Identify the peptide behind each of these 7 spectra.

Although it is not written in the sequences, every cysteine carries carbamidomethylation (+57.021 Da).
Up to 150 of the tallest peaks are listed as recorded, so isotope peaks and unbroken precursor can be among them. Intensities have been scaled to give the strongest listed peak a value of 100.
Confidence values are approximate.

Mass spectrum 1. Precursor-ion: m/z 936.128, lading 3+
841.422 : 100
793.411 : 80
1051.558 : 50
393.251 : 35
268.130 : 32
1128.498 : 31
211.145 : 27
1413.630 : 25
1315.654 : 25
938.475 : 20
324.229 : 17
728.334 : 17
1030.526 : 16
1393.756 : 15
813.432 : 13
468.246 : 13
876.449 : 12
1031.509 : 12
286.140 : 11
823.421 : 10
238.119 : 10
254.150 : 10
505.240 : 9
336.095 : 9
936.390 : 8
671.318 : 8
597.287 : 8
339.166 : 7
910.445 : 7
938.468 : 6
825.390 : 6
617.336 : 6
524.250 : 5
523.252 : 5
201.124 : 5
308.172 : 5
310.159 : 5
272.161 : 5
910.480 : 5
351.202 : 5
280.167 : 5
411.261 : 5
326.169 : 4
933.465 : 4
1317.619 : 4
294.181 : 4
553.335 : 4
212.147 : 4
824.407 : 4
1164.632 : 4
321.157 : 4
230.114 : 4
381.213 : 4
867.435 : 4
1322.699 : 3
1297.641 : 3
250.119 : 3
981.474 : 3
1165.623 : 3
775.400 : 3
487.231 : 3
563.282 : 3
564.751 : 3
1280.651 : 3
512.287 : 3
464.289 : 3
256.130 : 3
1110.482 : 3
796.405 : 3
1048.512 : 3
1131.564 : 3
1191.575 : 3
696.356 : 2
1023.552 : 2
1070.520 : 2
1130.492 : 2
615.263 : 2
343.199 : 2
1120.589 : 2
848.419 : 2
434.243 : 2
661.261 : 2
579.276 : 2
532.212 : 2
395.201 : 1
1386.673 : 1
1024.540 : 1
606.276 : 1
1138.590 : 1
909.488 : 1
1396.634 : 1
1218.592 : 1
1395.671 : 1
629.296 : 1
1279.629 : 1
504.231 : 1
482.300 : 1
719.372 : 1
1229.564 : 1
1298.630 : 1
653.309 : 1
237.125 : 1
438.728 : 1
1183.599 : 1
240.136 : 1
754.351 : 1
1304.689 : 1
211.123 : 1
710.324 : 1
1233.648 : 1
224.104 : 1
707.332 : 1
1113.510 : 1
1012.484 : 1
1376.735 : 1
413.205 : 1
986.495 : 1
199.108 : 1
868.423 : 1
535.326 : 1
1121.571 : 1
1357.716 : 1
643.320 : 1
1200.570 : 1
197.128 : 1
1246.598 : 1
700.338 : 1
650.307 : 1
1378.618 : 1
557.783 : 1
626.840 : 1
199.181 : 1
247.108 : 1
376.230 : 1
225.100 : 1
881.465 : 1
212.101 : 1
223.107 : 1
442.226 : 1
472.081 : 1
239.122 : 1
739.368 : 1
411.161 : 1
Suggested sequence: LGHSEFGLPILSAAPSTPGT[Phospho]PVESSFK, probability 99%
Peak labels: y2 at 294.181, y3 at 381.213, y4 at 468.246, y5 at 597.287, y6 at 696.356, y7 at 793.411, y10 at 1128.498, y10 2+ at 564.751, y13 at 1413.630, b3 at 308.172, b4 at 395.201, b5 at 524.250, b6 at 671.318, b7 at 728.334, b8 at 841.422, b9 at 938.475, b10 at 1051.558, b11 at 1164.632, b13 at 1322.699, b14 at 1393.756, y5-H2O at 579.276, y7-H2O at 775.400, y8-H3PO4 at 876.449, y8-H3PO4 2+ at 438.728, y9-H3PO4 at 933.465, y10-H3PO4 at 1030.526, y10-H2O at 1110.482, y11-H3PO4 at 1131.564, y11-H2O 2+ at 606.276, y12-H3PO4 at 1218.592, y13-H3PO4 at 1315.654, y14-H3PO4 at 1386.673, y20-NH3 2+ at 1031.509, b6-H2O at 653.309, b7-H2O at 710.324, b8-H2O at 823.421, b12-H2O at 1233.648, b12-H2O 2+ at 617.336, b13-H2O at 1304.689, a6 at 643.320, a7 at 700.338, a9 at 910.480, internal PV at 197.128, internal TP at 199.108, internal LS at 201.124, internal LP at 211.145, internal SAA-H2O at 212.101, internal HS at 225.100, internal SAA at 230.114, internal APS-H2O at 238.119, internal AAP at 240.136, internal LSA-H2O at 254.150, internal APS at 256.130, internal PST-H2O at 268.130, internal LSA at 272.161, internal PST at 286.140, internal LPI at 324.229, internal PVE at 326.169, internal PGT[Phospho] at 336.095, internal LSAA at 343.199, internal GHSE at 411.161, internal PILS at 411.261, internal PVES at 413.205, internal PILSA at 482.300, internal PILSAA at 553.335, internal PGT[Phospho]PVE at 661.261, internal LP 13C at 212.147, internal APS-H2O 13C at 239.122

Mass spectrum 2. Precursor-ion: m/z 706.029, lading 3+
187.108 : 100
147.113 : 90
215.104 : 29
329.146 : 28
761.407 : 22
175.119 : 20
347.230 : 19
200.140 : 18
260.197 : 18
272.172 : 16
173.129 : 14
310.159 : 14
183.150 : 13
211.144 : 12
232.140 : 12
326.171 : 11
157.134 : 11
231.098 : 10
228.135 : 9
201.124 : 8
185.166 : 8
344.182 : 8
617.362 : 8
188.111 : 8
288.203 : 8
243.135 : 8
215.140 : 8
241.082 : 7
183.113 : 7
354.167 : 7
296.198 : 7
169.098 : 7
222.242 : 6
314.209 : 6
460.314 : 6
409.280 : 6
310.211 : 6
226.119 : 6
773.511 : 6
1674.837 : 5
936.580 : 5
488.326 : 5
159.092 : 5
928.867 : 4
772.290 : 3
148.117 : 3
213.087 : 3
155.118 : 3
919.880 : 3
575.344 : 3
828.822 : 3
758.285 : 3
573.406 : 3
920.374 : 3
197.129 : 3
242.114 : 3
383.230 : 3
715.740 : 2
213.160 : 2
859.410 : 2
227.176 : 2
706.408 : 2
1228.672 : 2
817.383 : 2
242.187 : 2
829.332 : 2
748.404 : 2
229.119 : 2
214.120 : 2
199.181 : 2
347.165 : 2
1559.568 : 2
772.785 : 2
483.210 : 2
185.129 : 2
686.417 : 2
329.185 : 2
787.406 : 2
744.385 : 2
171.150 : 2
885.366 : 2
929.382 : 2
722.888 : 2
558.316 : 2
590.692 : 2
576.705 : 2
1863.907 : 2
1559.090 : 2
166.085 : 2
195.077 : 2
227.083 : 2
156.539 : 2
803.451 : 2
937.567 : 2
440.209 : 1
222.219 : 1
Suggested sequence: DVNLTEIVENIN[Deamidated]GEFRPR, probability 98%
Peak labels: y1 at 175.119, y2 at 272.172, y4 at 575.344, y6 at 761.407, y12 2+ at 722.888, y13 2+ at 787.406, y14 at 1674.837, b2 at 215.104, b3 at 329.146, y4-NH3 at 558.316, y5-NH3 2+ at 344.182, y6-NH3 at 744.385, y7-NH3 at 859.410, a2 at 187.108, internal NLT at 329.185, a2 13C at 188.111

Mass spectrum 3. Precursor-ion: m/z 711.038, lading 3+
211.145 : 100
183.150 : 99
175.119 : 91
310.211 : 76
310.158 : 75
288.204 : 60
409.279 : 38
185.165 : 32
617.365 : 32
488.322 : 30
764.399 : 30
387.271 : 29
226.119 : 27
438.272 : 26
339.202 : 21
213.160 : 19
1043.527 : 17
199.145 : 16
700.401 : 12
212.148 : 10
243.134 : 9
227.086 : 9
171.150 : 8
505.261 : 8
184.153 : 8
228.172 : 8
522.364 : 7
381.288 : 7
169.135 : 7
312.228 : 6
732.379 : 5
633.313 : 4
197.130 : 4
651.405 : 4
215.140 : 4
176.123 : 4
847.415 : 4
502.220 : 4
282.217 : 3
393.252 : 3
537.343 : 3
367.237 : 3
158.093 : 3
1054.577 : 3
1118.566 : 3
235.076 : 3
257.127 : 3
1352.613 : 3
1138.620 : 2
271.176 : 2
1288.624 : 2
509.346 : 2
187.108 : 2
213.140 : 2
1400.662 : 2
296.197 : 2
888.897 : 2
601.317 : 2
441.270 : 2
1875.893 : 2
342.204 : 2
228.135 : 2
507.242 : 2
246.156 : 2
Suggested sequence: AGQPLYGVSTLPVDVQGMAAR selected as M+1, probability 85%
Peak labels: y1 at 175.119, y2 at 246.156, y5 at 505.261, y6 at 633.313, y7 at 732.379, y8 at 847.415, y10 at 1043.527, b3 at 257.127, y1-NH3 at 158.093, y11-H2O at 1138.620, y1 13C at 176.123

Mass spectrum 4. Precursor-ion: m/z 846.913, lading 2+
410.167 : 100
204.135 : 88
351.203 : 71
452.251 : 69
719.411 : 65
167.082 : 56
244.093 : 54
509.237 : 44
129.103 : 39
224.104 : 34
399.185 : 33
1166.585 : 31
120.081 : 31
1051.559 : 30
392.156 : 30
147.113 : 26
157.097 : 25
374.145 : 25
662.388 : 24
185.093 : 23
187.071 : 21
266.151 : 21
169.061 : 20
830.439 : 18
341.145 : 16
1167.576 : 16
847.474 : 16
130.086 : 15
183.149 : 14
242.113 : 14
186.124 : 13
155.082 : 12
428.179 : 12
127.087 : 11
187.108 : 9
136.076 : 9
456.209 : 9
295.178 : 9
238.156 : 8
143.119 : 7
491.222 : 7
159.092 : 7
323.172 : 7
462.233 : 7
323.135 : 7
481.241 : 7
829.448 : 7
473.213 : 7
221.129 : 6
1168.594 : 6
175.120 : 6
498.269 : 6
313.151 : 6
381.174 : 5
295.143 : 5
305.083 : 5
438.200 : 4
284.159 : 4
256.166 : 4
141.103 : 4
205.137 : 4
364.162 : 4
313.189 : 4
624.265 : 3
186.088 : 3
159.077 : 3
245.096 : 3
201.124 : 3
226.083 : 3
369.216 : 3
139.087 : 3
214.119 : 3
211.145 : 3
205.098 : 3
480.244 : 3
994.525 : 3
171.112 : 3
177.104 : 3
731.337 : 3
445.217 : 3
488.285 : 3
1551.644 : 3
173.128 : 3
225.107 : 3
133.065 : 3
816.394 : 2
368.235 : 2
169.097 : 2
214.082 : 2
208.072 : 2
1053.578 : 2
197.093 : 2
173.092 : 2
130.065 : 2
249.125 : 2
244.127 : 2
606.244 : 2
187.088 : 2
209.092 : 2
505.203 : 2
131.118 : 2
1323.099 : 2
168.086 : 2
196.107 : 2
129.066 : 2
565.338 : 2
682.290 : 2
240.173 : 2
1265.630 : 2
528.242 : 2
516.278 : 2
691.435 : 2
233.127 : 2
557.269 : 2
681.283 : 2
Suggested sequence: [Formyl]-SAGPSVDGFQGPITFGK, probability 90%
Peak labels: y1 at 147.113, y2 at 204.135, y3 at 351.203, y4 at 452.251, y5 at 565.338, y6 at 662.388, y7 at 719.411, y10 at 1051.559, y11 at 1166.585, b2 at 187.071, b3 at 244.093, b4 at 341.145, b5 at 428.179, y1-H2O at 129.103, y1-NH3 at 130.086, y2-H2O at 186.124, y2-NH3 at 187.108, y8-NH3 at 830.439, b2-H2O at 169.061, b3-H2O at 226.083, b4-H2O at 323.135, b5-H2O at 410.167, b6-H2O at 509.237, b7-H2O at 624.265, b8-H2O at 681.283, a2 at 159.077, a4 at 313.151, internal GP-CO at 127.087, internal AG at 129.066, internal GP at 155.082, internal PS-CO at 157.097, internal PS-H2O at 167.082, internal GF-CO at 177.104, internal PI-CO at 183.149, internal PS at 185.093, internal QG at 186.088, internal GF at 205.098, internal PI at 211.145, internal TF-CO at 221.129, internal GPS-H2O at 224.104, internal GPS at 242.113, internal TF at 249.125, internal PSV-H2O at 266.151, internal PSV at 284.159, internal GPIT at 369.216, internal PSVD at 399.185, internal PSVDG at 456.209, imm. F at 120.081, internal PS-H2O 13C at 168.086, y2 13C at 205.137, internal GPS-H2O 13C at 225.107, b3 13C at 245.096

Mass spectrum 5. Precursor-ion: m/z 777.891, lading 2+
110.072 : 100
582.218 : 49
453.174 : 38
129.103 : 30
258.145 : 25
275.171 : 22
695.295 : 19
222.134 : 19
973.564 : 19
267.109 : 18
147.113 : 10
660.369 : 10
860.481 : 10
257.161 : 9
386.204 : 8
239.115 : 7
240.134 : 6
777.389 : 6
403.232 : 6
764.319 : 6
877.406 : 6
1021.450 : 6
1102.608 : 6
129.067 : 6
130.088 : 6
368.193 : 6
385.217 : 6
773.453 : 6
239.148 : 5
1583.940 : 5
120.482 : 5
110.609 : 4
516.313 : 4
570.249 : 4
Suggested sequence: [Formyl]-SAEHELSLGSLQQK, probability 85%
Peak labels: y1 at 147.113, y2 at 275.171, y3 at 403.232, y4 at 516.313, y6 at 660.369, y7 at 773.453, y8 at 860.481, y9 at 973.564, y10 at 1102.608, b4 at 453.174, b5 at 582.218, b6 at 695.295, y1-H2O at 129.103, y1-NH3 at 130.088, y2-H2O at 257.161, y2-NH3 at 258.145, y3-H2O at 385.217, y3-NH3 at 386.204, b7-H2O at 764.319, b8-H2O at 877.406, b10-H2O at 1021.450, internal EH-CO at 239.115, internal EH at 267.109, imm. H at 110.072

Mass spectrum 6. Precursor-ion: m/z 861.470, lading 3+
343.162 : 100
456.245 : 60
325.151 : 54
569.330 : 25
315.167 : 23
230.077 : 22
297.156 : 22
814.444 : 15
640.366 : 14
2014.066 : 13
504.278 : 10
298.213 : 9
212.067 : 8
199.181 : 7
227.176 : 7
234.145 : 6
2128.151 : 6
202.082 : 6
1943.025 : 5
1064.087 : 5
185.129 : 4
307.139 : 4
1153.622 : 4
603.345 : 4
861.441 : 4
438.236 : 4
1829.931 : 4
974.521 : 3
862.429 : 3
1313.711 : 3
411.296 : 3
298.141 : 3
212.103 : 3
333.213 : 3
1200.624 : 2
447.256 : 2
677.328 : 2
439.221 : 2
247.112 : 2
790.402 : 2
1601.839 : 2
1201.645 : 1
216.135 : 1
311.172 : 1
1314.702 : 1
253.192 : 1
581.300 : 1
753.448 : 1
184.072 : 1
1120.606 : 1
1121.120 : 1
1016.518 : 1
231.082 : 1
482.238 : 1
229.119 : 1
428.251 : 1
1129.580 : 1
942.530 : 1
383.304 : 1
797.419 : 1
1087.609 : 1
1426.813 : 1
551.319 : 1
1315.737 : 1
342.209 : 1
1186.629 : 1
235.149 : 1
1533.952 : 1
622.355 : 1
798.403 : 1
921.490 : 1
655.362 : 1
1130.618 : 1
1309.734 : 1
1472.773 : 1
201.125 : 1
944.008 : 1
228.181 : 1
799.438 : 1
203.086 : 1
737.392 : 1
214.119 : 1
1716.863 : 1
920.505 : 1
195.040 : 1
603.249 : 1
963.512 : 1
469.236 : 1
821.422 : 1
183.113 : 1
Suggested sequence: [Formyl]-NSLILAILDEYRPNKPNVGNVSK, probability 90%
Peak labels: y2 at 234.145, y3 at 333.213, y4 at 447.256, y5 at 504.278, y6 at 603.345, y8 at 814.444, y9 at 942.530, y11 at 1153.622, y12 at 1309.734, y12 2+ at 655.362, y14 at 1601.839, y15 at 1716.863, y16 at 1829.931, y17 at 1943.025, y18 at 2014.066, y19 2+ at 1064.087, b2 at 230.077, b3 at 343.162, b4 at 456.245, b5 at 569.330, b6 at 640.366, b7 at 753.448, y2-H2O at 216.135, y8-NH3 at 797.419, y17-NH3 2+ at 963.512, b2-H2O at 212.067, b3-H2O at 325.151, b4-H2O at 438.236, b4-NH3 at 439.221, b5-H2O at 551.319, b6-H2O at 622.355, a2 at 202.082, a3 at 315.167, a4 at 428.251, internal SL-H2O at 183.113, internal LA at 185.129, internal LI-CO at 199.181, internal SL at 201.125, internal PN at 212.103, internal NV at 214.119, internal LI at 227.176, internal LD at 229.119, internal ILA at 298.213, internal PNV at 311.172, internal LILA at 411.296, internal PNVGN at 482.238, internal PNVGNV at 581.300, a2 13C at 203.086, internal LI 13C at 228.181, b2 13C at 231.082, y2 13C at 235.149

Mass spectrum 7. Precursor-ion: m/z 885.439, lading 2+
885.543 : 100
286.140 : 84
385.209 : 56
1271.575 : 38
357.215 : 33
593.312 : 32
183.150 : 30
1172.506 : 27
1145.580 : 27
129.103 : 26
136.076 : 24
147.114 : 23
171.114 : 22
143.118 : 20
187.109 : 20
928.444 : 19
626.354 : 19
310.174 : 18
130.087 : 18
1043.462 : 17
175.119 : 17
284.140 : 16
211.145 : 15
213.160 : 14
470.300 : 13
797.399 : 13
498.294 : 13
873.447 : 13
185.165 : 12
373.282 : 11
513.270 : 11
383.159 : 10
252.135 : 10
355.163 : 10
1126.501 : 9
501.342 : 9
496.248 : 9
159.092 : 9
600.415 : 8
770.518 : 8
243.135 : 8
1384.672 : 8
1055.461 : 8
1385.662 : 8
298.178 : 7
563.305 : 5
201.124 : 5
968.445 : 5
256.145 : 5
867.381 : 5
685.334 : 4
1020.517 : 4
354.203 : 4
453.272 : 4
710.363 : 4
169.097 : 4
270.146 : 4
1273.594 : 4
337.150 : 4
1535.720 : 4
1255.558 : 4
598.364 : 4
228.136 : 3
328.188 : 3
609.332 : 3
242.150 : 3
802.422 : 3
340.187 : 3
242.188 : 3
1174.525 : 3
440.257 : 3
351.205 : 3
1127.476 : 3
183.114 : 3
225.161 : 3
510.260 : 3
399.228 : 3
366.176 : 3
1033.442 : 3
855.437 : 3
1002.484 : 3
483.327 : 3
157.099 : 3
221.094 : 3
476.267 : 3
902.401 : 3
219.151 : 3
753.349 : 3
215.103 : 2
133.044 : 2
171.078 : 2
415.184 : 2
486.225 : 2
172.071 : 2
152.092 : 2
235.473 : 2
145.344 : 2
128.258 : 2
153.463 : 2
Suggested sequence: GLDVIVEDMSFSGLMR selected as M+1, probability 99%
Peak labels: y1 at 175.119, y4 at 476.267, y5 at 563.305, y6 at 710.363, y7 at 797.399, y8 at 928.444, y9 at 1043.462, y10 at 1172.506, y11 at 1271.575, y12 at 1384.672, b2 at 171.114, b3 at 286.140, b4 at 385.209, b5 at 498.294, a2 at 143.118, a4 at 357.215, a5 at 470.300, internal LDV at 328.188

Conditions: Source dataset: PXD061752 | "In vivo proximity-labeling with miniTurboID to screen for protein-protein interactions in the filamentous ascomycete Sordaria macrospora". Source species: Sordaria macrospora. Mycelium grown 3 days in BMM, biotin pulse; lysis, Strep-Tactin affinity capture of biotinylated proteins, SDS-PAGE, in-gel trypsin digestion, C18 StageTips; nanoLC C18 on Q Exactive HF, data-dependent top10 HCD; MaxQuant LFQ. Proteolysis was carried out with trypsin. Instrument of acquisition: Q Exactive HF. Where isotope peaks gave a fragment's charge, it was converted to its singly charged m/z.